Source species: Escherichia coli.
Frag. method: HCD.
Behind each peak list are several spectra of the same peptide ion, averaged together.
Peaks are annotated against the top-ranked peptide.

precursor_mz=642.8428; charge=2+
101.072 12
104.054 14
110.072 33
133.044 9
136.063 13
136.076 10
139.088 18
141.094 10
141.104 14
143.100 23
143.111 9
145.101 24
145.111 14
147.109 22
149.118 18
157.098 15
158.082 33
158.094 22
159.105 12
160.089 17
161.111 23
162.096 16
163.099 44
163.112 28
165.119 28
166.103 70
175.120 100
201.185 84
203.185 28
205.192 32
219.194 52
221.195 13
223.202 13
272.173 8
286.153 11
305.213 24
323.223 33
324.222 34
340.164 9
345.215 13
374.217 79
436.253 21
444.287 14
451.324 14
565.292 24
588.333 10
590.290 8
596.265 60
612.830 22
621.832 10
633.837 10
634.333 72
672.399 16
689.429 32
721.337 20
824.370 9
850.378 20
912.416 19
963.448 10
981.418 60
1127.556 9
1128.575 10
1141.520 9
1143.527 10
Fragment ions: 175.120 (y1), 596.265 (y5), 824.370 (y7), 689.429 (b3), 158.094 (y1-NH3), 672.399 (b3-NH3), 633.837 (prec-H2O^2), 634.333 (prec-NH3^2), 133.044 (imm. C(cam)), 305.213 (tag ion)
Candidates:
  [iTRAQ8plex]-RLDFGGC[Carbamidomethyl]R 90%
Modified residues: an iTRAQ 8-plex tag on the N-terminus and carbamidomethylation on C7 | Formula: C47[13C]7H89N18[15N]O15S | Calculated mass: 1283.6711 Da | Share of listed intensity explained: 23% | Cleavages seen: 3 of 7 | Protein: ATP phosphoribosyltransferase (hisG, P60757) | Location: 98-105 | Organism: Escherichia coli | Order not shown by the fragments: L2-D3, F4-C7